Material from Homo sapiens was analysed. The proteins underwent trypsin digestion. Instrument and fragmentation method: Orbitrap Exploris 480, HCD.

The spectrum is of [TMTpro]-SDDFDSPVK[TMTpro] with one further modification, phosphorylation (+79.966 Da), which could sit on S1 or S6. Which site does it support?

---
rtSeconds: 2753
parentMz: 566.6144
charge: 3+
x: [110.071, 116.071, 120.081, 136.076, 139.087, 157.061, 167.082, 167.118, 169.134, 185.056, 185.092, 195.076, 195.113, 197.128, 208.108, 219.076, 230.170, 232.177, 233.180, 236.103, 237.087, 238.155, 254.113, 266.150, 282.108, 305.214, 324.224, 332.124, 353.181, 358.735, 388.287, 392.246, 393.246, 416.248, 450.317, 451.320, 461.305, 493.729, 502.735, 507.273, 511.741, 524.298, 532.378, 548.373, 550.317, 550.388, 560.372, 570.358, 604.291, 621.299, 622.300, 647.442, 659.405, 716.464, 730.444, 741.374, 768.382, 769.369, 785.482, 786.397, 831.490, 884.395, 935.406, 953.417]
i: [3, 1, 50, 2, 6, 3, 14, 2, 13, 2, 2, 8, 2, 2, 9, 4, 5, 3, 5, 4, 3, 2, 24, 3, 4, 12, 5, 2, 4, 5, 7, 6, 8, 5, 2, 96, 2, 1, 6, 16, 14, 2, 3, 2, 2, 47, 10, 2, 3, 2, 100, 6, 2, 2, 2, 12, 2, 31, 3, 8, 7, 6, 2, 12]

The site is S6, and the peptide is written [TMTpro]-SDDFDS[Phospho]PVK[TMTpro]. Fits S6, not S1: b2 at 507.273, b3 at 622.300 and b4 at 769.369.

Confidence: 0.99
Peak labels: immonium F 120.081; internal-PV-28 169.134; internal-PV 197.128; intact tag 305.214; y3^2 324.224; y4-98^2 358.735; b1 392.246; y5-98^2 416.248; y1 451.320; b2 507.273; y2-18 532.378; y2 550.388; b3-18 604.291; b3 622.300; y3 647.442; y4-98 716.464; a4 741.374; b4 769.369; y5-98 831.490; b5 884.395; b6-98 953.417